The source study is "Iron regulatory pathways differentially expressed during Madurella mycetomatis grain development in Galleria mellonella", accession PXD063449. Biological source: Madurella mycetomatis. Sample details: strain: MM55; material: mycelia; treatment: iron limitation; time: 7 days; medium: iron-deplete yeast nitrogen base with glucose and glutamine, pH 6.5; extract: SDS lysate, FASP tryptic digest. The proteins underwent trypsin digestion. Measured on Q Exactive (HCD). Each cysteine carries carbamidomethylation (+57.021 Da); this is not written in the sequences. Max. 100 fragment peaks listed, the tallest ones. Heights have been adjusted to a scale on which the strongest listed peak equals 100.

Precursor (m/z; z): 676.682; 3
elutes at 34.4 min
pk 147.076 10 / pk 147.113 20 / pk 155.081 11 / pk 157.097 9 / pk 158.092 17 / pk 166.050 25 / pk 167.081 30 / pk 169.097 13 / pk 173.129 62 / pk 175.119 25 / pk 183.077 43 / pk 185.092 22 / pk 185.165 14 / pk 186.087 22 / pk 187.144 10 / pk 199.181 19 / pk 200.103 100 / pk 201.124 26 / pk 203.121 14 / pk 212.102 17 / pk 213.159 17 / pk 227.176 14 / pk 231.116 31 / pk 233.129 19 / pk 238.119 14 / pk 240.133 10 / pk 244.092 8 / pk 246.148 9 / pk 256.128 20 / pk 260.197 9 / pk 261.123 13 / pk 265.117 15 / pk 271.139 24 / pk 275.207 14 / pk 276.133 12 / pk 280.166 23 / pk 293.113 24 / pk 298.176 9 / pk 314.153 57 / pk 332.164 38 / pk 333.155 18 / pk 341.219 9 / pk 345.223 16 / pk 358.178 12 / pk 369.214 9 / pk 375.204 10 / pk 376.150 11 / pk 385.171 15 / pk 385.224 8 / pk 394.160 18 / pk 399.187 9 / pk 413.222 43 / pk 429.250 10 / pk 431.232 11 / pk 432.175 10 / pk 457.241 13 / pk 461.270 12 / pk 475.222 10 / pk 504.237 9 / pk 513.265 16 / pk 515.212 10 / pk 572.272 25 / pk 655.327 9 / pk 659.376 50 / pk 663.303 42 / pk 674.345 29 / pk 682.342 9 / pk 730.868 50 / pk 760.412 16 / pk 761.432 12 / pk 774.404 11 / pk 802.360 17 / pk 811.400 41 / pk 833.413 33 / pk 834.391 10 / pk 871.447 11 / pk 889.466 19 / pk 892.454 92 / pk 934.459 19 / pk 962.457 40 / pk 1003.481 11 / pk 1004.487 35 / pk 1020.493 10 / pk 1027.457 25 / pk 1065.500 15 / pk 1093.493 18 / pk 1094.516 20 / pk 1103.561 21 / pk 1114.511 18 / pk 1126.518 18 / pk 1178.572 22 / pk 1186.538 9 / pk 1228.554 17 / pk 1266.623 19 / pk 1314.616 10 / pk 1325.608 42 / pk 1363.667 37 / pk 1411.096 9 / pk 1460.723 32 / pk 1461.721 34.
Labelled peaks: 147.113 [y1], 275.207 [y2], 461.270 [y4], 659.376 [y6], 760.412 [y7], 889.466 [y8], 1004.487 [y9], 1103.561 [y10], 1266.623 [y11], 1363.667 [y12], 682.342 [y12 2+], 1460.723 [y13], 730.868 [y13 2+], 200.103 [b2], 271.139 [b3], 871.447 [y8-H2O], 183.077 [b2-NH3], 238.119 [internal-APS-H2O], 256.128 [internal-APS], 280.166 [internal-PSL-H2O], 298.176 [internal-PSL], 358.178 [internal-PPY], 369.214 [internal-APSL], 385.171 [internal-PTGE], 457.241 [internal-PPYV], 513.265 [internal-PTGEK], 572.272 [internal-PPYVD], 1461.721 [y13 iso1]
Call: AQAPSLPPYVDETPTGEKK, 99%
PTMs: none
Elemental formula: C90H142N22O31
Calculated mass: 2027.0211 Da
Bonds covered: 13 of 18
Source protein: Valine--tRNA ligase, mitochondrial (MMYC01_200826, A0A175WFP5)
Position in protein: 59-77
Residues the ladder does not order: A1-Q2, P4-L6, P14-T15, G16-E17